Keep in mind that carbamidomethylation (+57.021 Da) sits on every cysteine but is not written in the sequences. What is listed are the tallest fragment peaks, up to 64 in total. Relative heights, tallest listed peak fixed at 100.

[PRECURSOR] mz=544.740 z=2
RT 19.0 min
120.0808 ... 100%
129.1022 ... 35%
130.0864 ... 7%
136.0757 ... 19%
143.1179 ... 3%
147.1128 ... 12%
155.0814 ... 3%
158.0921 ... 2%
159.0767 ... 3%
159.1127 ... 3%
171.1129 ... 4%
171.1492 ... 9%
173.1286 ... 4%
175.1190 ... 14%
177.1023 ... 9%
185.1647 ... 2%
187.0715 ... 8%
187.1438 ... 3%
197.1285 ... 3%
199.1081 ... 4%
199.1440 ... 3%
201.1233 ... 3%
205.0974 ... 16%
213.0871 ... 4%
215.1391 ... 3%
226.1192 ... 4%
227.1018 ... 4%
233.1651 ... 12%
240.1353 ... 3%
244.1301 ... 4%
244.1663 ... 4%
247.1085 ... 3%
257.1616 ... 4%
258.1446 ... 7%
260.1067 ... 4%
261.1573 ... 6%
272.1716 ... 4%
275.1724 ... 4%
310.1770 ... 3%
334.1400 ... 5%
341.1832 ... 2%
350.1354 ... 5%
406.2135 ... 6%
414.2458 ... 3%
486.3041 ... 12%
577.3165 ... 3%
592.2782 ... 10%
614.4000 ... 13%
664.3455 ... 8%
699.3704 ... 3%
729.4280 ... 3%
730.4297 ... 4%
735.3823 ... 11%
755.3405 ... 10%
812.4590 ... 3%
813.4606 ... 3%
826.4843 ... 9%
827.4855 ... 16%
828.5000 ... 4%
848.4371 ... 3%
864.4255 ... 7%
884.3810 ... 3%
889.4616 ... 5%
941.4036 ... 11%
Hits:
#1 FGEYGEMQK	99%
Monoisotopic mass: 1087.4644 Da | Backbone bonds with an ion: 7 of 8 | Stretches of unproven order: G5-E6
Explained peaks:
m/z 147.1128: y1
m/z 275.1724: y2
m/z 406.2135: y3
m/z 592.2782: y5
m/z 755.3405: y6
m/z 884.3810: y7
m/z 941.4036: y8
m/z 205.0974: b2
m/z 334.1400: b3
m/z 129.1022: y1-18
m/z 130.0864: y1-17
m/z 257.1616: y2-18
m/z 258.1446: y2-17
m/z 177.1023: a2
m/z 159.0767: internal GE-28
m/z 187.0715: internal GE
m/z 260.1067: internal MQ
m/z 350.1354: internal GEY
m/z 120.0808: F immonium
m/z 136.0757: Y immonium

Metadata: Peptides were produced with trypsin as the protease. Fragmentation by HCD; spectra measured on Q Exactive HF.